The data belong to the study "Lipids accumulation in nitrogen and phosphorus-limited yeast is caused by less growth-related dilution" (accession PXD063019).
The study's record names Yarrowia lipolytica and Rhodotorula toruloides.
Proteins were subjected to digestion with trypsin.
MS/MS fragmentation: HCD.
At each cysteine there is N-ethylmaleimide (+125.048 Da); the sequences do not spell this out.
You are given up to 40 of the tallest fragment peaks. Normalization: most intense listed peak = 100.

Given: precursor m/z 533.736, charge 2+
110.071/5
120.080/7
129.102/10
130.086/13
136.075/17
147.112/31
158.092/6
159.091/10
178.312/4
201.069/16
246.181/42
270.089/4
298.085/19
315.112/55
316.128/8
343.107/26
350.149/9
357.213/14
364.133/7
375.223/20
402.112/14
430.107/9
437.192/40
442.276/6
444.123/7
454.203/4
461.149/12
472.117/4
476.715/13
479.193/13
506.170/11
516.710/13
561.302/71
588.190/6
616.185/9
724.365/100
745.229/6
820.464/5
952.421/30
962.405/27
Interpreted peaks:
mz,ion
147.112,y1
246.181,y2
375.223,y3
561.302,y4
724.365,y5
952.421,y6
476.715,y6 2+
343.107,b2
506.170,b3
129.102,y1-H2O
130.086,y1-NH3
357.213,y3-H2O
315.112,a2
316.128,internal WE
350.149,internal YW
479.193,internal YWE
136.075,imm. Y
159.091,imm. W
Candidate: NCYWEVK
Certainty: 99%
Calculated monoisotopic mass: 1065.4590 Da; Explained intensity: 68%